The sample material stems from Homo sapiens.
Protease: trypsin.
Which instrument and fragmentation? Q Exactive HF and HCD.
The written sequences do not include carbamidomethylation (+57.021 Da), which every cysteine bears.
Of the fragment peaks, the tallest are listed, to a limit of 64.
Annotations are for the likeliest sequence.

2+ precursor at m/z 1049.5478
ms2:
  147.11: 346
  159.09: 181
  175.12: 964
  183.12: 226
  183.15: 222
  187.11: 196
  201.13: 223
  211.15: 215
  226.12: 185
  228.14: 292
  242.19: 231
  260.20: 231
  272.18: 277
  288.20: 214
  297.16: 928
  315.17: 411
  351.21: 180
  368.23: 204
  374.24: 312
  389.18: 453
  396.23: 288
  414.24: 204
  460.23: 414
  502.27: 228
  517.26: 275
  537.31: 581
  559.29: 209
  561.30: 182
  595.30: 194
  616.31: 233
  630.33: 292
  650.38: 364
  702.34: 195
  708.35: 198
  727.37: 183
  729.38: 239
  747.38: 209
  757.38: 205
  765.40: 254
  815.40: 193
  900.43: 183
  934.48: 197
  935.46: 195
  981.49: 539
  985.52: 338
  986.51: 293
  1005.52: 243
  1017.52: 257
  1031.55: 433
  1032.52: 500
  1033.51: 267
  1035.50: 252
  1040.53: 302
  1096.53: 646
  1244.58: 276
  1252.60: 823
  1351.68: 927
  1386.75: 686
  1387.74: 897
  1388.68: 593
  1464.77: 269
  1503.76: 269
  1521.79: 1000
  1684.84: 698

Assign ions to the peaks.
y1 +K (147.11), y2 +L (260.20), y3 +N (374.24), y4 +Y (537.31), y5 +I (650.38), y6 +D (765.40), y8 +SE (981.49), y9 +D (1096.53), y10 +K(+27.99) (1252.60), y11 +V (1351.68), y12 +I (1464.77), y13 +G (1521.79), y14 +Y (1684.84), y17 2+ +VSV (985.52), b3 +AGV (228.14), b4 +S (315.17), b5 +V (414.24), b11 2+ (559.29), y13-H2O (1503.76), y18-NH3 2+ (1005.52), b4-H2O (297.16), b5-H2O (396.23), b7-H2O (616.31), p-H2O 2+ (1040.53), internal VS (187.11)

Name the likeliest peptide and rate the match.
AGVSVYGIVK(+27.99)DSEDIYNLK 90%